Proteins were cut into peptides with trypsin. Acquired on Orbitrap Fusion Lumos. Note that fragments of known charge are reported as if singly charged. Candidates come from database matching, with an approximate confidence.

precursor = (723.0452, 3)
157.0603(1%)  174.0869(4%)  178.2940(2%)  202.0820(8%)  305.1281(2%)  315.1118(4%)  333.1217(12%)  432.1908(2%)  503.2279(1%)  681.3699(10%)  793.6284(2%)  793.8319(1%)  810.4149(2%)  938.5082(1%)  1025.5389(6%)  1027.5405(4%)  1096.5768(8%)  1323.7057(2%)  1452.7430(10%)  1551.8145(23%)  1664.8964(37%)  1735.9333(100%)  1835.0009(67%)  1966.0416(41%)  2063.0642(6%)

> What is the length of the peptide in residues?
19 residues.

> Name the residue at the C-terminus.
R = arginine.

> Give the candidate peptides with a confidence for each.
NSMVALVENLASKEPFYVR (confidence 99%)

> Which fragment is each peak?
[(174.0869, "a2"), (202.0820, "b2"), (305.1281, "a3"), (315.1118, "b3-18"), (333.1217, "b3"), (432.1908, "b4"), (503.2279, "b5"), (681.3699, "y5"), (810.4149, "y6"), (938.5082, "y7"), (1025.5389, "y8"), (1096.5768, "y9"), (1323.7057, "y11"), (1452.7430, "y12"), (1551.8145, "y13"), (1664.8964, "y14"), (1735.9333, "y15"), (1835.0009, "y16"), (1966.0416, "y17")]

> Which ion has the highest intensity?
m/z 1735.9333, ion y15, the last 15 residues (ALVENLASKEPFYVR), charge 1+.